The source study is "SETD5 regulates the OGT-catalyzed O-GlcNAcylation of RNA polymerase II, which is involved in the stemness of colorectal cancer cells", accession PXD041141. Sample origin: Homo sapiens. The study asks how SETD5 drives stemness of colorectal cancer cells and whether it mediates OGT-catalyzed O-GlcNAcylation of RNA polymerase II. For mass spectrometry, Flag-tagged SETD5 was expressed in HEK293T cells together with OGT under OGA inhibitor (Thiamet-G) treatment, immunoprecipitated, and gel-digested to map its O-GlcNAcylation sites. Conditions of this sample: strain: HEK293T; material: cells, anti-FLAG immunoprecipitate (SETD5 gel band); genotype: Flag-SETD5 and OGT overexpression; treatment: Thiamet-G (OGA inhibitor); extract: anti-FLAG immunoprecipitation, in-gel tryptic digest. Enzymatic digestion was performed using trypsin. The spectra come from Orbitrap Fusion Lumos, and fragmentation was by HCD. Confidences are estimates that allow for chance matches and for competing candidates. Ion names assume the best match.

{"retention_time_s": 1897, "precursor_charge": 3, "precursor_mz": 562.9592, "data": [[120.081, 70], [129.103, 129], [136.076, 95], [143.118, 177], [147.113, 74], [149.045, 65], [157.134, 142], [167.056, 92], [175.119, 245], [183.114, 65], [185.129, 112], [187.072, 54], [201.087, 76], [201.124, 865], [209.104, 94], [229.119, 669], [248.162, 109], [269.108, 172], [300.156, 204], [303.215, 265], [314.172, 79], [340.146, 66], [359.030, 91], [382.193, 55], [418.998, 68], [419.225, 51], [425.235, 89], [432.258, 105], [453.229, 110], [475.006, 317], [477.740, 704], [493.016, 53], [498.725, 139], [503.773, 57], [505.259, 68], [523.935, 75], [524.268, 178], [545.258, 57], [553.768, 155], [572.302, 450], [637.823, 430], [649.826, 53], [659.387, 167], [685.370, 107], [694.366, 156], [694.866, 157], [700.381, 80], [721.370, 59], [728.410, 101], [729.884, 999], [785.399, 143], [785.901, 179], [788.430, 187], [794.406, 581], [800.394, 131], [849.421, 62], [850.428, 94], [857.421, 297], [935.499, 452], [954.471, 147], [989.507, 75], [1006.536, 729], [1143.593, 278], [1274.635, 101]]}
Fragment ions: 175.119 y1+, 303.215 y2+, 432.258 y3+, 659.387 y5+, 788.430 y6+, 935.499 y7+, 1006.536 y8+, 503.773 y8++, 1143.593 y9+, 572.302 y9++, 1274.635 y10+, 637.823 y10++, 694.366 y11++, 729.884 y12++, 794.406 y13++, 229.119 b2+, 300.156 b3+, 989.507 y8-NH3+, 721.370 y12-NH3++, 785.399 y13-H2O++, 201.124 a2+, 157.134 internal AI-CO, 185.129 internal AI, 201.087 internal EA, 209.104 internal HA, 269.108 internal MH, 314.172 internal EAI, 340.146 internal MHA, 382.193 internal IMH, 453.229 internal AIMH, 120.081 imm. F, 694.866 y11++ isotope, 785.901 y13-H2O++ isotope
Best match: VEAIMHAFENLEKR (confidence 99%)
Elemental formula: C74H119N21O22S; Theoretical neutral mass: 1685.8559 Da; Precursor error: -0.1 ppm; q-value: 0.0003; Organism: Homo sapiens; Observed mass: 1685.856 Da